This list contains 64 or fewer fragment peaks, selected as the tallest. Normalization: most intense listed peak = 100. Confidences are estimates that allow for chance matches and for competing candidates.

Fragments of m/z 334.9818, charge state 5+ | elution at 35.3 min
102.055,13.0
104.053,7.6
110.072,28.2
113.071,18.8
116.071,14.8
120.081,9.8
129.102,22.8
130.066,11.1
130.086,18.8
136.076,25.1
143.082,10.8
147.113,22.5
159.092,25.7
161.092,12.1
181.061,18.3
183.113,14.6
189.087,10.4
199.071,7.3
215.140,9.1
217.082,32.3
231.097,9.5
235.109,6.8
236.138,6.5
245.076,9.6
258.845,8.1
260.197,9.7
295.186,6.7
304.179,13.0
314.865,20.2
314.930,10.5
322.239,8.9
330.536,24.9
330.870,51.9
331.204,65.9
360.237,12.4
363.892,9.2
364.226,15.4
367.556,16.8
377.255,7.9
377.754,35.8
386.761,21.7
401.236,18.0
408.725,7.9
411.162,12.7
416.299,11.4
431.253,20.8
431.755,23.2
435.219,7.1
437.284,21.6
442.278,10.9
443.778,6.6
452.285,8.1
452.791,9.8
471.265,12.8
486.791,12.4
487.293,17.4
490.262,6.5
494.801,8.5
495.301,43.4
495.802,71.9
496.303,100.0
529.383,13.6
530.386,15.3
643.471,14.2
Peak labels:
  147.113 y1
  360.237 y3
  408.725 y7 2+
  490.262 y8 2+
  129.102 y1-H2O
  130.086 y1-NH3
  471.265 y4-NH3
  236.138 y4-NH3 2+
  104.053 M immonium
  110.072 H immonium
  136.076 Y immonium
  159.092 W immonium
Best candidate: GMRPLHYAAWQGRK, fair

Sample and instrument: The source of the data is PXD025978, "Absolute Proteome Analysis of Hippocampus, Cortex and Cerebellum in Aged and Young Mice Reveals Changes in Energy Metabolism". Source species: Mus musculus. Digestion enzyme: trypsin. The instrument was Q Exactive HF, and the fragmentation method was HCD.